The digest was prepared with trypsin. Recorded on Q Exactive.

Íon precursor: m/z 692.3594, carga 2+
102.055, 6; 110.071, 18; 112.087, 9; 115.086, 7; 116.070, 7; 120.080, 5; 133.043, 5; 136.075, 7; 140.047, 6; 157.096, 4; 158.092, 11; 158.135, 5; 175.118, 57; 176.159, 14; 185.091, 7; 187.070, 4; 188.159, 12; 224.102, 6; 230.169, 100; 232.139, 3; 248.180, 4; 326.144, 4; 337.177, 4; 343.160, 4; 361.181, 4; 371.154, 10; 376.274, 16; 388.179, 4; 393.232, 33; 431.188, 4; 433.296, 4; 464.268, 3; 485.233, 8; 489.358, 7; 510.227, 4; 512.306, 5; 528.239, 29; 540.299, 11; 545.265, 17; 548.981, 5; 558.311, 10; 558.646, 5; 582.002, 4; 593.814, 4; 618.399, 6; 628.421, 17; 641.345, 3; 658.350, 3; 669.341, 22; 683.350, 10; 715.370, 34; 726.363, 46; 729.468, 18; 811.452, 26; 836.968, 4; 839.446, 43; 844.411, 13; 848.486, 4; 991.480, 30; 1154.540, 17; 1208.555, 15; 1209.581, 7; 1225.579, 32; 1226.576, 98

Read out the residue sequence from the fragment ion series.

For precursor m/z 692.3594 and charge 2+: neutral mass 1382.704 Da.

y series (read from the C-terminus; start 19.018, water plus a proton):
y1 175.118: +156.100 = R
y 361.181: +186.063 = a gap consistent with W, or A + D, or E + G
y 545.265: +184.084 = a gap consistent with P + S
y 658.350: +113.085 = L/I
y 715.370: +57.020 = G
y 844.411: +129.041 = E
y 991.480: +147.069 = F
Whole peptide (MH+) minus the last y ion: 392.23 = Y with the terminal +229.16

b fragments, read from the N-terminus, starting with one proton (1.007):
b1 393.232: +392.225 = Y with the terminal +229.16
b2 540.299: +147.067 = F
b3 669.341: +129.042 = E
b4 726.363: +57.022 = G
b5 839.446: +113.083 = L/I

These singly charged ions give only part of the sequence: [+229.1629]-YFEGL{184.084}{186.063}R. L stands for leucine or isoleucine, which have the same mass.

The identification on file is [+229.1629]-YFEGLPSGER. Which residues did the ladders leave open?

Gap 184.084 -> PS (184.085)
Gap 186.063 -> GE (186.064)
Calculated mass 1382.703 Da; observed 1382.704 Da.

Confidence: confident
Ion assignments: y1 at 175.118, y3 at 361.181, y5 at 545.265, y6 at 658.350, y7 at 715.370, y8 at 844.411, y9 at 991.480, b1 at 393.232, b2 at 540.299, b3 at 669.341, b4 at 726.363, b5 at 839.446, y1-NH3 at 158.092, y4-NH3 at 431.188, y5-NH3 at 528.239, a2 at 512.306, a3 at 641.345, a5 at 811.452, prec-H2O++ at 683.350, internal-PS-CO at 157.096, internal-PS at 185.091, internal-EG at 187.070, internal-PSGE at 371.154, E immonium at 102.055, R-NH3 immonium at 112.087, F immonium at 120.080, Y immonium at 136.075, cleaved tag at 230.169